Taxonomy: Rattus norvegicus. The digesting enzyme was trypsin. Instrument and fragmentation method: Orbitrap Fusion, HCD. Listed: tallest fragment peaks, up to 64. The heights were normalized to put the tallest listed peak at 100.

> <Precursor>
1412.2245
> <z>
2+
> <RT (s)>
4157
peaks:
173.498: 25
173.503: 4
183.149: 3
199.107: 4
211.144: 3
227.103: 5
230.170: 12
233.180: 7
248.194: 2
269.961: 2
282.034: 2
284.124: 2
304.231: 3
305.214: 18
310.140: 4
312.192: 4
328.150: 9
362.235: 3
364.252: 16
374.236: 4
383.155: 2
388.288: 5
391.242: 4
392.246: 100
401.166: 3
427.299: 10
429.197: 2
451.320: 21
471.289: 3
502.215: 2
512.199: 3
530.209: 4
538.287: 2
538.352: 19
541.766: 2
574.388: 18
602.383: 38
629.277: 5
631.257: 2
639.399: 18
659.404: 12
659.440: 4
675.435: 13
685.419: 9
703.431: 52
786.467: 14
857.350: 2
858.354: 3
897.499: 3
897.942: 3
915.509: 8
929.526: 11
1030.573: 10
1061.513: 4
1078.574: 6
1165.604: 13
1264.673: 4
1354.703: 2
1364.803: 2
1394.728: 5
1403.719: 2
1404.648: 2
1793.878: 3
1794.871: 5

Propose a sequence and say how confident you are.
[TMTpro]-SPLTPETPSSEEVSYEFTSK[TMTpro], firm, 99%

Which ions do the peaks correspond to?
int(PL-CO) (183.149) | int(TP) (199.107) | int(PL) (211.144) | int(PE) (227.103) | intact tag (305.214) | int(TPE-H2O) (310.140) | int(PLT) (312.192) | int(TPE) (328.150) | a1 (364.252) | b1 (392.246) | int(PSSE) (401.166) | int(TPET) (429.197) | y1 (451.320) | b2-H2O (471.289) | int(PSSEE) (530.209) | int(PLTPE) (538.287) | y2 (538.352) | a3 (574.388) | b3 (602.383) | int(PSSEEV) (629.277) | y3 (639.399) | a4 (675.435) | b4-H2O (685.419) | b4 (703.431) | y4 (786.467) | y5-H2O (897.499) | y5 (915.509) | b6 (929.526) | b7 (1030.573) | y6 (1078.574) | y7 (1165.604) | y8 (1264.673) | parent-NH3 2+ (1403.719) | y13 (1793.878) | y13 iso1 (1794.871)